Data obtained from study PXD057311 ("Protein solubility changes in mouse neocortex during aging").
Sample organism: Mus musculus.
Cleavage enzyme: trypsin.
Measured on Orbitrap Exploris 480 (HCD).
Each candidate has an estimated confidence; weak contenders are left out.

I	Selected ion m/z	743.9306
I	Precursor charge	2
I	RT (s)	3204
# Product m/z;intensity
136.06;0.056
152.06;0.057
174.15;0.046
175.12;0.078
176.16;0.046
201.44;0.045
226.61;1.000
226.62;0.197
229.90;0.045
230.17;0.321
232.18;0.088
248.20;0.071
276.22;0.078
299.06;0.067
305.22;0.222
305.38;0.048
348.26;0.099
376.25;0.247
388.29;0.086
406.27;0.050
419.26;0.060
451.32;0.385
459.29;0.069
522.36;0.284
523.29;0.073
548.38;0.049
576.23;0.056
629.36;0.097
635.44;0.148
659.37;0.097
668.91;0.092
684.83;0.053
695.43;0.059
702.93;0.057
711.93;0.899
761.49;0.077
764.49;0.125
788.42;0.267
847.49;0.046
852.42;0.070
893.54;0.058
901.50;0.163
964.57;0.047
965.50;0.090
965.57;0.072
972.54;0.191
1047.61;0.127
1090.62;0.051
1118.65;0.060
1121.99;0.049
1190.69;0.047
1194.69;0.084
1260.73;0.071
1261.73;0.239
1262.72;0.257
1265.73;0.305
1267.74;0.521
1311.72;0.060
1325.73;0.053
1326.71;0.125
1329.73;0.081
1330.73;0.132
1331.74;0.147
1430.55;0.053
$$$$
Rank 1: (tmtpro)-AM(ox)AEELAK(tmtpro) (confident)
Mods: a TMTpro tag on the N-terminus, oxidation on M2 and a TMTpro tag on K8 | Chemical formula: C52[13C]14H113N11[15N]4O20S | Calculated mass: 1485.8358 Da | Cleavages seen: 7 of 7 | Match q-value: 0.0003
Assignments:
305.22	tag ion
348.26	a1
376.25	b1
451.32	y1
459.29	b2-CH4SO
522.36	y2
523.29	b2
635.44	y3
659.37	b4-CH4SO
711.93	precursor-CH4SO²⁺
764.49	y4
788.42	b5-CH4SO
852.42	b5
893.54	y5
901.50	b6-CH4SO
964.57	y6
965.50	b6
972.54	b7-CH4SO
1047.61	y7-CH4SO